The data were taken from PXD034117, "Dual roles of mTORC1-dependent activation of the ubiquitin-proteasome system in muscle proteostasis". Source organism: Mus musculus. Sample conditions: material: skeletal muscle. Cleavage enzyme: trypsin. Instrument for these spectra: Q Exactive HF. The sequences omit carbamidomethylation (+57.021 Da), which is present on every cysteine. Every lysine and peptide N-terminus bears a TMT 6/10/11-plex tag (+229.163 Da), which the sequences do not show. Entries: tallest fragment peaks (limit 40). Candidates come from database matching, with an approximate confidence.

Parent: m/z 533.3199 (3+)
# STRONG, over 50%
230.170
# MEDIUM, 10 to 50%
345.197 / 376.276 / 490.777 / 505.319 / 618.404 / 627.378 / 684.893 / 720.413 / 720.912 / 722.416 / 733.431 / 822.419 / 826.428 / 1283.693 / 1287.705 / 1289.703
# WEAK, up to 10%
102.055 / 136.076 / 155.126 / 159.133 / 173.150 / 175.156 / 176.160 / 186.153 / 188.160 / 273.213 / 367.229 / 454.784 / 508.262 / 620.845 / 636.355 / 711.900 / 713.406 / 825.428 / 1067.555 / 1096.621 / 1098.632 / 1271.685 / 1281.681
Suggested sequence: DYKDLEK (prob. 99%)
Modified residues: only the fixed ones; Monoisotopic mass: 1596.9332 Da; Precursor mass error: +2.9 ppm; Cleavages seen: 6 of 6; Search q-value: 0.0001; Protein: Mitochondrial transcription rescue factor 1 (Mtres1, Q9CQF4); Residues: 131-137; Species: Mus musculus; Measured neutral mass: 1596.938 Da
Interpreted peaks:
376.276  y1
505.319  y2
618.404  y3
733.431  y4
627.378  y6^2
345.197  b1
508.262  b2
490.777  b4^2
636.355  YKD internal
102.055  imm. E
136.076  imm. Y
230.170  cleaved tag